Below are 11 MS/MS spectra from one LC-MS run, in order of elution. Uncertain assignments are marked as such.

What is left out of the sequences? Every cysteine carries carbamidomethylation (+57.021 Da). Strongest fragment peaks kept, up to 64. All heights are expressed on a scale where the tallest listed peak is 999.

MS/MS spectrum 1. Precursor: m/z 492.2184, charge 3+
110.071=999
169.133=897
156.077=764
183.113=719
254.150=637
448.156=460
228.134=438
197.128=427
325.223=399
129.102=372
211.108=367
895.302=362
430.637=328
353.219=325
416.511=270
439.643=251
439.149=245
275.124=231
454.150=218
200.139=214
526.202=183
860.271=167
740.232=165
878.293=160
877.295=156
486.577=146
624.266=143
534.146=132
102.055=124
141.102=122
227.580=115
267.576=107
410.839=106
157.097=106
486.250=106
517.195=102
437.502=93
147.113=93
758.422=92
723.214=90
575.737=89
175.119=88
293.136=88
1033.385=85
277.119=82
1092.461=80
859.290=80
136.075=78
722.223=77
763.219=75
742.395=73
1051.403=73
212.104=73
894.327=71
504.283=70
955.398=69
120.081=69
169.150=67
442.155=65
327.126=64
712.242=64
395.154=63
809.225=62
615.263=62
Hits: unknown

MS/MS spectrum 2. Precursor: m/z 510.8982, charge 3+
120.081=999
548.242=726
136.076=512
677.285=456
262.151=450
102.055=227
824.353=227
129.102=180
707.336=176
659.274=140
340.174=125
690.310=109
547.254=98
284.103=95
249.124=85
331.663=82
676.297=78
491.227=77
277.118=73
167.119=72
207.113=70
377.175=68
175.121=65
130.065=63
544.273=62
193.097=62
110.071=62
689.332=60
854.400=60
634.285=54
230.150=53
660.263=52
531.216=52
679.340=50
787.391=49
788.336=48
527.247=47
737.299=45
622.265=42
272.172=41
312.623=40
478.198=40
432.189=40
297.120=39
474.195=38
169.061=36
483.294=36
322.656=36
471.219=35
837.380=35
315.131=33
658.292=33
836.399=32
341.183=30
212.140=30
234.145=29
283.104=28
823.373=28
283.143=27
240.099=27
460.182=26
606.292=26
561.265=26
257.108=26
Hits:
* TKEQGYFEGNN[Deamidated]SR: 0.95
Assigned peaks:
120.081=999 "Imm-F"
548.242=726 "y5"
136.076=512 "Imm-Y"
677.285=456 "y6"
262.151=450 "y2"
102.055=227 "Imm-E"
824.353=227 "y7"
129.102=180 "?"
707.336=176 "b6"
659.274=140 "y6-H2O"
340.174=125 "?"
690.310=109 "b6-NH3"
547.254=98 "?"
284.103=95 "?"
249.124=85 "internal FE-CO"
331.663=82 "?"
676.297=78 "?"
491.227=77 "?"
277.118=73 "internal FE"
167.119=72 "?"
207.113=70 "?"
377.175=68 "y3"
175.121=65 "y1"
130.065=63 "?"
544.273=62 "b5"
193.097=62 "?"
110.071=62 "?"
689.332=60 "b6-H2O"
854.400=60 "b7"
634.285=54 "?"
230.150=53 "b2"
660.263=52 "y6-NH3"
531.216=52 "y5-NH3"
679.340=50 "a6"
787.391=49 "?"
788.336=48 "?"
527.247=47 "b5-NH3"
737.299=45 "?"
622.265=42 "?"
272.172=41 "?"
312.623=40 "?"
478.198=40 "?"
432.189=40 "?"
297.120=39 "internal EQG-H2O"
474.195=38 "y4-NH3"
169.061=36 "?"
483.294=36 "?"
322.656=36 "?"
471.219=35 "?"
837.380=35 "b7-NH3"
315.131=33 "internal EQG"
658.292=33 "?"
836.399=32 "b7-H2O"
341.183=30 "b3-H2O"
212.140=30 "b2-H2O"
234.145=29 "?"
283.104=28 "?"
823.373=28 "?"
283.143=27 "?"
240.099=27 "?"
460.182=26 "?"
606.292=26 "?"
561.265=26 "?"
257.108=26 "?"

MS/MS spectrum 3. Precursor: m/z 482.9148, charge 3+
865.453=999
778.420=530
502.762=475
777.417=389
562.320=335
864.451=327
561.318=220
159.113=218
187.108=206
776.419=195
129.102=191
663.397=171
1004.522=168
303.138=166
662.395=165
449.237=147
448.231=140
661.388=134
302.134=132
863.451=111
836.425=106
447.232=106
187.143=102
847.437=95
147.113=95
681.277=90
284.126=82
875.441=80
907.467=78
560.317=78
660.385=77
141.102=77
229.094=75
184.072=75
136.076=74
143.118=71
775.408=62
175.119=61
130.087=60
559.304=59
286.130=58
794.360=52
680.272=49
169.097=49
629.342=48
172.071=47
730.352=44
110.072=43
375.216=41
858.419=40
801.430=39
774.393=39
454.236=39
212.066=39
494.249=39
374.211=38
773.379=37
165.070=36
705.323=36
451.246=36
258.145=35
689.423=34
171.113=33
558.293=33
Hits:
* NNTIPANW[Trp->Kynurenin]KEQK: 0.85
Assigned peaks:
865.453=999 "?"
778.420=530 "?"
502.762=475 "y8 2+"
777.417=389 "?"
562.320=335 "?"
864.451=327 "?"
561.318=220 "?"
159.113=218 "?"
187.108=206 "?"
776.419=195 "?"
129.102=191 "y1-H2O"
663.397=171 "?"
1004.522=168 "y8"
303.138=166 "?"
662.395=165 "?"
449.237=147 "?"
448.231=140 "?"
661.388=134 "?"
302.134=132 "?"
863.451=111 "?"
836.425=106 "y6"
447.232=106 "?"
187.143=102 "?"
847.437=95 "?"
147.113=95 "y1"
681.277=90 "?"
284.126=82 "?"
875.441=80 "?"
907.467=78 "y7"
560.317=78 "?"
660.385=77 "?"
141.102=77 "?"
229.094=75 "b2"
184.072=75 "?"
136.076=74 "?"
143.118=71 "?"
775.408=62 "?"
175.119=61 "?"
130.087=60 "y1-NH3"
559.304=59 "y9 2+"
286.130=58 "?"
794.360=52 "?"
680.272=49 "?"
169.097=49 "?"
629.342=48 "?"
172.071=47 "?"
730.352=44 "?"
110.072=43 "?"
375.216=41 "?"
858.419=40 "?"
801.430=39 "?"
774.393=39 "?"
454.236=39 "y7 2+"
212.066=39 "b2-NH3"
494.249=39 "y8-NH3 2+"
374.211=38 "?"
773.379=37 "?"
165.070=36 "?"
705.323=36 "?"
451.246=36 "?"
258.145=35 "y2-NH3"
689.423=34 "?"
171.113=33 "?"
558.293=33 "?"

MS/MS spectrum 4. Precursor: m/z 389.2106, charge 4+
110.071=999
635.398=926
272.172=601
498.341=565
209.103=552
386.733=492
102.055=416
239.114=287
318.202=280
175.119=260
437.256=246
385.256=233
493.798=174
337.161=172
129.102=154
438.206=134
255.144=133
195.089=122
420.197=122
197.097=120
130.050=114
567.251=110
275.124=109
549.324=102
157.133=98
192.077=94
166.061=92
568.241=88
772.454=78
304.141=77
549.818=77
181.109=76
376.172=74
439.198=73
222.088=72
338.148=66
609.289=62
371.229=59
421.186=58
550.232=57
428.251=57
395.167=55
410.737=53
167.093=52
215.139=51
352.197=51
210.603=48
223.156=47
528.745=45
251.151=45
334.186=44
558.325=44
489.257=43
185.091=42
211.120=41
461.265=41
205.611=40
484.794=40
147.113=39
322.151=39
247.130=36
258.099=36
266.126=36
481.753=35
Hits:
* AHQ[Deamidated]TELTHHLLPR: 0.80
* AHQTELTHHLLPR with an M+1 precursor: 0.10
Assigned peaks under the best match:
110.071=999 "Imm-H"
635.398=926 "y5"
272.172=601 "y2"
498.341=565 "y4"
209.103=552 "b2"
386.733=492 "y6 2+"
102.055=416 "Imm-E"
239.114=287 "internal TH"
318.202=280 "y5 2+"
175.119=260 "y1"
437.256=246 "y7 2+"
385.256=233 "y3"
493.798=174 "y8 2+"
337.161=172 "?"
129.102=154 "?"
438.206=134 "?"
255.144=133 "y2-NH3"
195.089=122 "?"
420.197=122 "?"
197.097=120 "?"
130.050=114 "?"
567.251=110 "?"
275.124=109 "internal HH"
549.324=102 "?"
157.133=98 "?"
192.077=94 "?"
166.061=92 "?"
568.241=88 "b5"
772.454=78 "y6"
304.141=77 "?"
549.818=77 "?"
181.109=76 "a2"
376.172=74 "internal THH"
439.198=73 "b4"
222.088=72 "?"
338.148=66 "b3"
609.289=62 "?"
371.229=59 "?"
421.186=58 "b4-H2O"
550.232=57 "?"
428.251=57 "y7-H2O 2+"
395.167=55 "?"
410.737=53 "?"
167.093=52 "?"
215.139=51 "internal LT"
352.197=51 "internal LTH"
210.603=48 "?"
223.156=47 "internal HL-CO"
528.745=45 "b9 2+"
251.151=45 "internal HL"
334.186=44 "internal LTH-H2O"
558.325=44 "y9 2+"
489.257=43 "internal LTHH"
185.091=42 "?"
211.120=41 "internal TH-CO"
461.265=41 "?"
205.611=40 "?"
484.794=40 "y8-H2O 2+"
147.113=39 "?"
322.151=39 "?"
247.130=36 "internal HH-CO"
258.099=36 "?"
266.126=36 "?"
481.753=35 "?"

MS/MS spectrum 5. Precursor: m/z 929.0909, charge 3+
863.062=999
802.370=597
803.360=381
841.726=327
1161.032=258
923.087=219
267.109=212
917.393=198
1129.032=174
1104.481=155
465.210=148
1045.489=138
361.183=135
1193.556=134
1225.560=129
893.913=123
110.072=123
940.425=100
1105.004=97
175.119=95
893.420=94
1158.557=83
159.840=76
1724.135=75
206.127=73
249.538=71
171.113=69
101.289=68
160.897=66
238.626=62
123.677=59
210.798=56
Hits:
* TPHEIQEAN[Deamidated]SVDM[Oxidation]SALKDPQTDADR: 0.65
* TPHEIQ[Deamidated]EANSVDM[Oxidation]SALKDPQTDADR: 0.15
Assigned peaks under the best match:
863.062=999 "y23 3+"
802.370=597 "y7"
803.360=381 "?"
841.726=327 "?"
1161.032=258 "y21 2+"
923.087=219 "p-H2O 3+"
267.109=212 "internal HE"
917.393=198 "y8"
1129.032=174 "y21-CH4SO 2+"
1104.481=155 "y20 2+"
465.210=148 "b4"
1045.489=138 "y9"
361.183=135 "y3"
1193.556=134 "y22-CH4SO 2+"
1225.560=129 "y22 2+"
893.913=123 "?"
110.072=123 "Imm-H"
940.425=100 "y17 2+"
1105.004=97 "b20 2+"
175.119=95 "y1"
893.420=94 "?"
1158.557=83 "?"
159.840=76 "?"
1724.135=75 "?"
206.127=73 "?"
249.538=71 "?"
171.113=69 "a2"
101.289=68 "?"
160.897=66 "?"
238.626=62 "?"
123.677=59 "?"
210.798=56 "?"

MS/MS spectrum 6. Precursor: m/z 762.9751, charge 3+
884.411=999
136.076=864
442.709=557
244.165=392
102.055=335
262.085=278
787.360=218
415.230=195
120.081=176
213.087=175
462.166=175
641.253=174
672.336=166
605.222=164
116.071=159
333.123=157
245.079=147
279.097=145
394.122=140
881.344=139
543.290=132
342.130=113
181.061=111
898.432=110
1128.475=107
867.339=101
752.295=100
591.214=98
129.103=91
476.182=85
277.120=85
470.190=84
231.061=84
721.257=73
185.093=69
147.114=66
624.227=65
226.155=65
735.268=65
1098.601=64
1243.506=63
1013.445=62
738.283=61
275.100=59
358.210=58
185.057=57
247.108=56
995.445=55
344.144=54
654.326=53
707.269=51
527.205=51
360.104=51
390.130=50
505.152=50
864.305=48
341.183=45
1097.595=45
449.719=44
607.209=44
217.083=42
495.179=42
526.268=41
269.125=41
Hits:
* NM[Oxidation]AEE[Methyl]FEYDDEPDEQGNPK: 0.55
* NM[Oxidation]AE[Methyl]EFEYDDEPDEQGNPK: 0.30
Assigned peaks under the best match:
884.411=999 "y8"
136.076=864 "Imm-Y"
442.709=557 "y8 2+"
244.165=392 "y2"
102.055=335 "Imm-E"
262.085=278 "b2"
787.360=218 "y7"
415.230=195 "y4"
120.081=176 "Imm-F"
213.087=175 "internal PD"
462.166=175 "b4"
641.253=174 "internal PDEQGN"
672.336=166 "y6"
605.222=164 "b5"
116.071=159 "?"
333.123=157 "b3"
245.079=147 "internal DE"
279.097=145 "internal YD"
394.122=140 "internal YDD"
881.344=139 "b7"
543.290=132 "y5"
342.130=113 "internal DEP"
181.061=111 "?"
898.432=110 "?"
1128.475=107 "y10"
867.339=101 "?"
752.295=100 "b6"
591.214=98 "?"
129.103=91 "y1-H2O"
476.182=85 "?"
277.120=85 "internal FE"
470.190=84 "internal PDEQ"
231.061=84 "internal DD"
721.257=73 "?"
185.093=69 "internal PD-CO"
147.114=66 "y1"
624.227=65 "?"
226.155=65 "y2-H2O"
735.268=65 "b6-NH3"
1098.601=64 "?"
1243.506=63 "y11"
1013.445=62 "y9"
738.283=61 "?"
275.100=59 "?"
358.210=58 "y3"
185.057=57 "?"
247.108=56 "?"
995.445=55 "y9-H2O"
344.144=54 "internal AEE[Methyl]"
654.326=53 "y6-H2O"
707.269=51 "?"
527.205=51 "?"
360.104=51 "internal DDE"
390.130=50 "?"
505.152=50 "?"
864.305=48 "b7-NH3"
341.183=45 "y3-NH3"
1097.595=45 "?"
449.719=44 "?"
607.209=44 "?"
217.083=42 "internal DE-CO"
495.179=42 "?"
526.268=41 "y5-NH3"
269.125=41 "b3-CH4SO"

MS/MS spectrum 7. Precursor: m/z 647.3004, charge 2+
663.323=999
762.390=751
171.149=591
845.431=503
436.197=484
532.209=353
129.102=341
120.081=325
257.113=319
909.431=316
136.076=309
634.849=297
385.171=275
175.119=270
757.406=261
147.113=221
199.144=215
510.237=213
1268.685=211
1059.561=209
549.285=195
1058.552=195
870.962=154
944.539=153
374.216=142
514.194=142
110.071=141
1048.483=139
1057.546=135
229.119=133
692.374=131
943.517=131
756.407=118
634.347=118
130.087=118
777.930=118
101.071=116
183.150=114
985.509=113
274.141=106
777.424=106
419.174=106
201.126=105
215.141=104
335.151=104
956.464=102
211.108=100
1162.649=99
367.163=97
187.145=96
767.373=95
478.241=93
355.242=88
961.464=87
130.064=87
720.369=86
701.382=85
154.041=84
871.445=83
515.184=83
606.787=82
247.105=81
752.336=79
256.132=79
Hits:
* [Formyl]-DLQM[Oxidation]VNITCR: 0.75
Assigned peaks:
663.323=999 "y5"
762.390=751 "y6"
171.149=591 "?"
845.431=503 "y7-CH4SO"
436.197=484 "y3"
532.209=353 "b4"
129.102=341 "?"
120.081=325 "?"
257.113=319 "b2"
909.431=316 "y7"
136.076=309 "?"
634.849=297 "?"
385.171=275 "b3"
175.119=270 "y1"
757.406=261 "?"
147.113=221 "?"
199.144=215 "?"
510.237=213 "y8-H2O 2+"
1268.685=211 "?"
1059.561=209 "?"
549.285=195 "y4"
1058.552=195 "?"
870.962=154 "?"
944.539=153 "?"
374.216=142 "?"
514.194=142 "b4-H2O"
110.071=141 "?"
1048.483=139 "?"
1057.546=135 "?"
229.119=133 "a2"
692.374=131 "?"
943.517=131 "?"
756.407=118 "?"
634.347=118 "?"
130.087=118 "?"
777.930=118 "?"
101.071=116 "Imm-Q"
183.150=114 "?"
985.509=113 "?"
274.141=106 "?"
777.424=106 "?"
419.174=106 "y3-NH3"
201.126=105 "?"
215.141=104 "?"
335.151=104 "y2"
956.464=102 "?"
211.108=100 "?"
1162.649=99 "?"
367.163=97 "b3-H2O"
187.145=96 "?"
767.373=95 "?"
478.241=93 "?"
355.242=88 "?"
961.464=87 "?"
130.064=87 "?"
720.369=86 "?"
701.382=85 "?"
154.041=84 "?"
871.445=83 "?"
515.184=83 "b4-NH3"
606.787=82 "?"
247.105=81 "?"
752.336=79 "?"
256.132=79 "?"

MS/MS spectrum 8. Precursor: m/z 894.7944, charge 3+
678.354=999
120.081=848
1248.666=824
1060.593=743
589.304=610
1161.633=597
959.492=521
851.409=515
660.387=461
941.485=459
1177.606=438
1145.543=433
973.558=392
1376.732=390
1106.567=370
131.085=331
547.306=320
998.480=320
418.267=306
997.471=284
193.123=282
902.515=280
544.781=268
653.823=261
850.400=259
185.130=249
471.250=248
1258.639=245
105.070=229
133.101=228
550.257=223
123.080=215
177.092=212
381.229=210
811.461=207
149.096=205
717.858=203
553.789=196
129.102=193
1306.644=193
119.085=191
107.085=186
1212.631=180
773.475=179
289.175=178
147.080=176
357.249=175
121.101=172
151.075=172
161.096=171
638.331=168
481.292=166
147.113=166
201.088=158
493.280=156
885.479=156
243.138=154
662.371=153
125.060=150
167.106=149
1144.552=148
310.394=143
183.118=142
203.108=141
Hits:
* KPIH[Oxidation]ADPPSFAEQSTSAEILETGIK: 0.45
* KP[Oxidation]IHADPPSFAEQSTSAEILETGIK: 0.20
Assigned peaks under the best match:
678.354=999 "b6"
120.081=848 "Imm-F"
1248.666=824 "y12"
1060.593=743 "y10"
589.304=610 "b11 2+"
1161.633=597 "y11"
959.492=521 "b9"
851.409=515 "?"
660.387=461 "y6"
941.485=459 "b9-H2O"
1177.606=438 "b11"
1145.543=433 "?"
973.558=392 "y9"
1376.732=390 "y13"
1106.567=370 "b10"
131.085=331 "?"
547.306=320 "y5"
998.480=320 "?"
418.267=306 "y4"
997.471=284 "?"
193.123=282 "?"
902.515=280 "y8"
544.781=268 "b10-H2O 2+"
653.823=261 "b12 2+"
850.400=259 "?"
185.130=249 "?"
471.250=248 "b9-H2O 2+"
1258.639=245 "?"
105.070=229 "b2-NH3 2+"
133.101=228 "?"
550.257=223 "?"
123.080=215 "?"
177.092=212 "?"
381.229=210 "?"
811.461=207 "?"
149.096=205 "?"
717.858=203 "b13 2+"
553.789=196 "b10 2+"
129.102=193 "y1-H2O"
1306.644=193 "b12"
119.085=191 "?"
107.085=186 "?"
1212.631=180 "?"
773.475=179 "y7"
289.175=178 "?"
147.080=176 "?"
357.249=175 "?"
121.101=172 "?"
151.075=172 "?"
161.096=171 "?"
638.331=168 "?"
481.292=166 "?"
147.113=166 "y1"
201.088=158 "internal AE"
493.280=156 "?"
885.479=156 "y8-NH3"
243.138=154 "?"
662.371=153 "?"
125.060=150 "?"
167.106=149 "?"
1144.552=148 "?"
310.394=143 "?"
183.118=142 "?"
203.108=141 "?"

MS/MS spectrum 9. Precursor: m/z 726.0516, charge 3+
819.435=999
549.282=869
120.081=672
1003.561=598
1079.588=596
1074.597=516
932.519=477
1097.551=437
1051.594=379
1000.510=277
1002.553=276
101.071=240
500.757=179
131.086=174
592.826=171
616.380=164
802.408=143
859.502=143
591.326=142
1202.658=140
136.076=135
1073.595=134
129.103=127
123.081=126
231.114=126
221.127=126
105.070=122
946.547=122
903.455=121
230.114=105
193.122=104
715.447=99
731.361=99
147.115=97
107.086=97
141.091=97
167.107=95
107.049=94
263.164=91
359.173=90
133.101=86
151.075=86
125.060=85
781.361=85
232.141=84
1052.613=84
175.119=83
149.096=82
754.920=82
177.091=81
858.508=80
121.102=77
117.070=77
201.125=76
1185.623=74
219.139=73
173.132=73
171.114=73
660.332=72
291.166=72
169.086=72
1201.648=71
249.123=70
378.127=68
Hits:
* RYGTIIDIFPPTAANN[Deamidated]NVAK: 0.35
* RYGTIIDIFPPTAAN[Deamidated]NNVAK: 0.30
* RYGTIIDIFPPTAANNN[Deamidated]VAK: 0.30
Assigned peaks under the best match:
819.435=999 "b7"
549.282=869 "y11 2+"
120.081=672 "Imm-F"
1003.561=598 "?"
1079.588=596 "b9"
1074.597=516 "?"
932.519=477 "b8"
1097.551=437 "y11"
1051.594=379 "a9"
1000.510=277 "y10"
1002.553=276 "?"
101.071=240 "?"
500.757=179 "y10 2+"
131.086=174 "?"
592.826=171 "?"
616.380=164 "?"
802.408=143 "y8"
859.502=143 "?"
591.326=142 "b5"
1202.658=140 "?"
136.076=135 "Imm-Y"
1073.595=134 "?"
129.103=127 "y1-H2O"
123.081=126 "?"
231.114=126 "b4-NH3 2+"
221.127=126 "?"
105.070=122 "?"
946.547=122 "?"
903.455=121 "y9"
230.114=105 "?"
193.122=104 "?"
715.447=99 "?"
731.361=99 "y7"
147.115=97 "y1"
107.086=97 "?"
141.091=97 "?"
167.107=95 "?"
107.049=94 "?"
263.164=91 "?"
359.173=90 "?"
133.101=86 "?"
151.075=86 "?"
125.060=85 "?"
781.361=85 "?"
232.141=84 "?"
1052.613=84 "?"
175.119=83 "?"
149.096=82 "?"
754.920=82 "?"
177.091=81 "?"
858.508=80 "?"
121.102=77 "?"
117.070=77 "?"
201.125=76 "y2-NH3"
1185.623=74 "?"
219.139=73 "?"
173.132=73 "?"
171.114=73 "internal VA"
660.332=72 "y6"
291.166=72 "?"
169.086=72 "?"
1201.648=71 "?"
249.123=70 "?"
378.127=68 "?"

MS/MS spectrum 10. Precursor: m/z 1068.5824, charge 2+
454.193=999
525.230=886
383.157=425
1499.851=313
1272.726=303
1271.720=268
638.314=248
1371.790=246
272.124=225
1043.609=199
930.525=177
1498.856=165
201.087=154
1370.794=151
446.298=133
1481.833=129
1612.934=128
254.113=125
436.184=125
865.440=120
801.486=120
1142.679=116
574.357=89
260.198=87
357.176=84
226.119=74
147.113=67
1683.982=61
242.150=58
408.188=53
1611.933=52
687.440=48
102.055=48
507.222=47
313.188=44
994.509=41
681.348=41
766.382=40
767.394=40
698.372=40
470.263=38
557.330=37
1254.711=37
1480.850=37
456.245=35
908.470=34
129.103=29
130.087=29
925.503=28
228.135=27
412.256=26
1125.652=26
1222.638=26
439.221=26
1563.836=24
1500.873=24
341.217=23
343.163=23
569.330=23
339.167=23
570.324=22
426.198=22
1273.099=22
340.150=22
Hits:
* EAAE[Dehydrated]AAIQVEVLENLQSVLK: 0.85
Assigned peaks:
454.193=999 "b5"
525.230=886 "b6"
383.157=425 "b4"
1499.851=313 "?"
1272.726=303 "y11 iso1"
1271.720=268 "y11"
638.314=248 "b7"
1371.790=246 "y12 iso1"
272.124=225 "b3"
1043.609=199 "y9"
930.525=177 "y8"
1498.856=165 "y13"
201.087=154 "b2"
1370.794=151 "y12"
446.298=133 "y4"
1481.833=129 "y13-NH3"
1612.934=128 "?"
254.113=125 "b3-H2O"
436.184=125 "b5-H2O"
865.440=120 "b9"
801.486=120 "y7"
1142.679=116 "y10"
574.357=89 "y5"
260.198=87 "y2"
357.176=84 "internal QVE"
226.119=74 "?"
147.113=67 "y1"
1683.982=61 "?"
242.150=58 "internal IQ"
408.188=53 "?"
1611.933=52 "y14"
687.440=48 "y6"
102.055=48 "a1"
507.222=47 "b6-H2O"
313.188=44 "internal AIQ"
994.509=41 "?"
681.348=41 "?"
766.382=40 "?"
767.394=40 "?"
698.372=40 "?"
470.263=38 "internal IQVE"
557.330=37 "y5-NH3"
1254.711=37 "?"
1480.850=37 "y13-H2O"
456.245=35 "internal QVEV"
908.470=34 "?"
129.103=29 "y1-H2O"
130.087=29 "y1-NH3"
925.503=28 "?"
228.135=27 "internal QV"
412.256=26 "internal AIQV"
1125.652=26 "y10-NH3"
1222.638=26 "?"
439.221=26 "?"
1563.836=24 "?"
1500.873=24 "?"
341.217=23 "internal IQV"
343.163=23 "?"
569.330=23 "?"
339.167=23 "internal QVE-H2O"
570.324=22 "?"
426.198=22 "a5"
1273.099=22 "?"
340.150=22 "?"

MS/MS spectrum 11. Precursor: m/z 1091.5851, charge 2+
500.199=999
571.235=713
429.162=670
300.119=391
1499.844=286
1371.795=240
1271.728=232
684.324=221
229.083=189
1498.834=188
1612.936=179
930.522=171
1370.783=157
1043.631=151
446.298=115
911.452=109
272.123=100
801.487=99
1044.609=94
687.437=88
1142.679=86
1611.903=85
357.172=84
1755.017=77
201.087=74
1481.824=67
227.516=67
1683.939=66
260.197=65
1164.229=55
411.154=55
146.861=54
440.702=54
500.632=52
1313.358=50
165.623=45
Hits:
* [Formyl]-EAAEAAIQVEVLENLQSVLK: 0.90
Assigned peaks:
500.199=999 "b5"
571.235=713 "b6"
429.162=670 "b4"
300.119=391 "b3"
1499.844=286 "y13 iso1"
1371.795=240 "y12 iso1"
1271.728=232 "y11"
684.324=221 "b7"
229.083=189 "b2"
1498.834=188 "y13"
1612.936=179 "?"
930.522=171 "y8"
1370.783=157 "y12"
1043.631=151 "?"
446.298=115 "y4"
911.452=109 "b9"
272.123=100 "a3"
801.487=99 "y7"
1044.609=94 "?"
687.437=88 "y6"
1142.679=86 "y10"
1611.903=85 "y14"
357.172=84 "?"
1755.017=77 "?"
201.087=74 "a2"
1481.824=67 "y13-NH3"
227.516=67 "?"
1683.939=66 "?"
260.197=65 "y2"
1164.229=55 "?"
411.154=55 "b4-H2O"
146.861=54 "?"
440.702=54 "?"
500.632=52 "?"
1313.358=50 "?"
165.623=45 "?"

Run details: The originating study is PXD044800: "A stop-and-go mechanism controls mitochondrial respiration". This one is from Saccharomyces cerevisiae. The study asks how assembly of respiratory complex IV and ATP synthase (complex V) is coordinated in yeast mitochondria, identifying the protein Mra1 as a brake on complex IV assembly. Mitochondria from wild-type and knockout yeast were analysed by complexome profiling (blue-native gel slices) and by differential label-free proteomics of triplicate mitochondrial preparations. The proteins had been digested by trypsin. The mass spectrometer used for acquisition was Orbitrap Exploris 480.